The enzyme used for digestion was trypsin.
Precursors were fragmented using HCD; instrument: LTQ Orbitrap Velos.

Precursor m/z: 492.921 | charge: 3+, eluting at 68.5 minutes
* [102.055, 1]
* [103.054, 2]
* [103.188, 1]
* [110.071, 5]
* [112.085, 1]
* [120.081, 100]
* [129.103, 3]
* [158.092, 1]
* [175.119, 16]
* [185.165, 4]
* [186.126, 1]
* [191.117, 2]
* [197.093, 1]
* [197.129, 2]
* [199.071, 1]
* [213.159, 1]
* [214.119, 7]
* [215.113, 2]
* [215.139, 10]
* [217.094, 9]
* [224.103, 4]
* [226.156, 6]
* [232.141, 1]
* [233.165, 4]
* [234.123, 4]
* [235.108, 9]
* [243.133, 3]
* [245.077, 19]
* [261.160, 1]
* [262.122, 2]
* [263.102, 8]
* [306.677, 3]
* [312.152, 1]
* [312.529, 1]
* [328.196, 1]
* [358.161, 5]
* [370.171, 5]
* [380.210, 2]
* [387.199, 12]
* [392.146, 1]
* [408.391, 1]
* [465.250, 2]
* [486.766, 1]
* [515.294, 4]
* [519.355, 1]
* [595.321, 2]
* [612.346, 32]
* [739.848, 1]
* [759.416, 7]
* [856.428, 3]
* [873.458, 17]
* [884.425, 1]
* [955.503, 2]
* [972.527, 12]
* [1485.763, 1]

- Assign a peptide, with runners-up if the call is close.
  FDEIVNFPKPDR
Confidence: 99%

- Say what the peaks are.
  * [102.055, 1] [Imm-E]
* [103.054, 2] [none]
* [103.188, 1] [none]
* [110.071, 5] [none]
* [112.085, 1] [Imm-R-NH3]
* [120.081, 100] [Imm-F]
* [129.103, 3] [none]
* [158.092, 1] [y1-NH3]
* [175.119, 16] [y1]
* [185.165, 4] [int IV-CO]
* [186.126, 1] [none]
* [191.117, 2] [none]
* [197.093, 1] [none]
* [197.129, 2] [none]
* [199.071, 1] [none]
* [213.159, 1] [int IV]
* [214.119, 7] [int VN]
* [215.113, 2] [none]
* [215.139, 10] [int EI-CO]
* [217.094, 9] [none]
* [224.103, 4] [none]
* [226.156, 6] [int PK]
* [232.141, 1] [none]
* [233.165, 4] [none]
* [234.123, 4] [none]
* [235.108, 9] [a2]
* [243.133, 3] [int EI]
* [245.077, 19] [int DE]
* [261.160, 1] [none]
* [262.122, 2] [none]
* [263.102, 8] [b2]
* [306.677, 3] [y5++]
* [312.152, 1] [none]
* [312.529, 1] [none]
* [328.196, 1] [none]
* [358.161, 5] [int DEI]
* [370.171, 5] [y3-NH3]
* [380.210, 2] [y6++]
* [387.199, 12] [y3]
* [392.146, 1] [b3]
* [408.391, 1] [none]
* [465.250, 2] [none]
* [486.766, 1] [y8++]
* [515.294, 4] [y4]
* [519.355, 1] [none]
* [595.321, 2] [y5-NH3]
* [612.346, 32] [y5]
* [739.848, 1] [none]
* [759.416, 7] [y6]
* [856.428, 3] [y7-NH3]
* [873.458, 17] [y7]
* [884.425, 1] [none]
* [955.503, 2] [y8-NH3]
* [972.527, 12] [y8]
* [1485.763, 1] [none]

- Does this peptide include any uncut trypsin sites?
  There are none.